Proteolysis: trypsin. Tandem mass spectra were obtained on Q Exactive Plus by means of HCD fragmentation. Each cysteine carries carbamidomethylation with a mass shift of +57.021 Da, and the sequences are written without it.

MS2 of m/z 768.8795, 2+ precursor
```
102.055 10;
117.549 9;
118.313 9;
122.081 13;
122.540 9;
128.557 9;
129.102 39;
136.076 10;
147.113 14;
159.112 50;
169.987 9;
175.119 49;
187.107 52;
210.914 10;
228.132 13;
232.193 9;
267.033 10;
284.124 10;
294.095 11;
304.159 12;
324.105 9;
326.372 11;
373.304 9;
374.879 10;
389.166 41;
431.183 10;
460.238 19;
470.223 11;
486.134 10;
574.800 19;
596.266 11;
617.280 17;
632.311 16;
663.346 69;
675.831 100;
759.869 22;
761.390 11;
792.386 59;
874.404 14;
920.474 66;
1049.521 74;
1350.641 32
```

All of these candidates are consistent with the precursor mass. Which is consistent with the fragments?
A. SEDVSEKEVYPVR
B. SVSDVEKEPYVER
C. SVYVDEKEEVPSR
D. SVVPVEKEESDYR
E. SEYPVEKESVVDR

B fits best. b and y ion matches: 2 for A, 14 for B, 4 for C, 4 for D and 1 for E.

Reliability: 0.99
Explained peaks:
102.055 immonium E
136.076 immonium Y
159.112 a(2)
175.119 y(1)
187.107 b(2)
304.159 y(2)
389.166 b(4)
470.223 b(5)-H2O
574.800 y(9)^2+
617.280 b(6)
632.311 y(10)^2+
663.346 y(5)
675.831 y(11)^2+
759.869 precursor-H2O^2+
792.386 y(6)
874.404 b(8)
920.474 y(7)
1049.521 y(8)
1350.641 y(11)